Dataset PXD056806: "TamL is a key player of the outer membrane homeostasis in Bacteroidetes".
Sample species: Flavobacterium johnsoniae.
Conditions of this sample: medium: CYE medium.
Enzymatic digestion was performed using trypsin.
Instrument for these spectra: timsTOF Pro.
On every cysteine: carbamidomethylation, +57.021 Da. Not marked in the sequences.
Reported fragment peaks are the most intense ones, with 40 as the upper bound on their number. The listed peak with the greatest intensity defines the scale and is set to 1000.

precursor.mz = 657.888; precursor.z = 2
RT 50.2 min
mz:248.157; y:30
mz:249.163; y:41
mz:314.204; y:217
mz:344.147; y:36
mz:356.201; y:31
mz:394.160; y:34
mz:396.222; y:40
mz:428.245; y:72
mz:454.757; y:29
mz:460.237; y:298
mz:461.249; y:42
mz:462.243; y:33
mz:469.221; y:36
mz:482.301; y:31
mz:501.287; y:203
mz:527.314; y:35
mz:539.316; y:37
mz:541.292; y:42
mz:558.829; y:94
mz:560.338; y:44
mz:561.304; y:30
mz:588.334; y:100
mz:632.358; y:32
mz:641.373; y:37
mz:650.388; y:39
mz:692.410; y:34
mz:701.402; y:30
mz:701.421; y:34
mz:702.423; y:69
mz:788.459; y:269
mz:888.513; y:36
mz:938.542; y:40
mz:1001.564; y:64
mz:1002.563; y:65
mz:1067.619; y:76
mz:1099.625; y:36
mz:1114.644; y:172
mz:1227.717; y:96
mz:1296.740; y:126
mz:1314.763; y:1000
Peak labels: 248.157 = y(2); 314.204 = b(3); 428.245 = b(4); 460.237 = y(4); 501.287 = y(9)++; 527.314 = b(5); 588.334 = y(5); 701.421 = y(6); 788.459 = y(7); 1001.564 = y(9); 1002.563 = y(9) isotope; 1067.619 = b(10); 1114.644 = y(10); 1227.717 = y(11); 1314.763 = p
Possible identities:
  SIINVSLKPDTK, probability 0.85
  TVINVSLKPDTK, probability 0.10
Formula: C58H103N15O19 | Calculated mass: 1313.7555 Da | Share of listed intensity explained: 72% | Cleavages seen: 9 of 11 | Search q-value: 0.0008 | Protein's organism: Flavobacterium johnsoniae | Precursor neutral mass: 1313.761 Da | Residues whose order the peaks leave open: P9-D10, T11-K12